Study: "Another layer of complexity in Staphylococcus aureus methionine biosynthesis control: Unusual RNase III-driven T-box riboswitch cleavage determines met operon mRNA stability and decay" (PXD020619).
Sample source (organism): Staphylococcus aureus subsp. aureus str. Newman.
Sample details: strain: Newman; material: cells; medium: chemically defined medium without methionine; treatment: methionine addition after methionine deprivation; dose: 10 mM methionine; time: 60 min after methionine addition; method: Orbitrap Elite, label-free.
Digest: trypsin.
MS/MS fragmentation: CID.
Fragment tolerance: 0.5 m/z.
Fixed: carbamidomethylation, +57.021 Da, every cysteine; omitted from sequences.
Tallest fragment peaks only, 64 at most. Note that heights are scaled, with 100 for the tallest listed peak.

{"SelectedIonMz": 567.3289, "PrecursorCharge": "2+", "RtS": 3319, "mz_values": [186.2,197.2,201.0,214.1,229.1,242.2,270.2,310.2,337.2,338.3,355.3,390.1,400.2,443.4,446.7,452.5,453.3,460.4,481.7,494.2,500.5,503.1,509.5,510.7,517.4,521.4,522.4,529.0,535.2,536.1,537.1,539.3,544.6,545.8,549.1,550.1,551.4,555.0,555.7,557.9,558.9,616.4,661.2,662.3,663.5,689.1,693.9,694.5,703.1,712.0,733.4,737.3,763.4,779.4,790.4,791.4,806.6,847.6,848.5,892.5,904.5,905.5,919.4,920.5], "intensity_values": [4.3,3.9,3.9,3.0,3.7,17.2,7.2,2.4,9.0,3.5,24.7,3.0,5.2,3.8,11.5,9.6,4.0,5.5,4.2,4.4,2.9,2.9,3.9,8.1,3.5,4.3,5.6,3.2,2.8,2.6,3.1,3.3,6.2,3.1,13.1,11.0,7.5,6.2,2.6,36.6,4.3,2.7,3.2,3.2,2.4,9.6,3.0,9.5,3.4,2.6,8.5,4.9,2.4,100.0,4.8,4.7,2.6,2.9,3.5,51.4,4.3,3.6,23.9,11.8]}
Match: LKLPMNYVR (99%)
Modified residues: none; Molecular formula: C52H88N14O12S; Calculated monoisotopic mass: 1132.6427 Da; Intensity explained: 48%; Bonds covered: 3 of 8; Source protein: Orotate phosphoribosyltransferase (pyrE, P65916); Protein positions: 86-94; Precursor neutral mass: 1132.643 Da; Order not shown by the fragments: P4-R9
Ion assignments: 242.2 (b2); 337.2 (b3-H2O); 355.3 (b3); 446.7 (y7^2+); 510.7 (y8^2+); 557.9 (precursor-H2O^2+); 779.4 (y6); 892.5 (y7)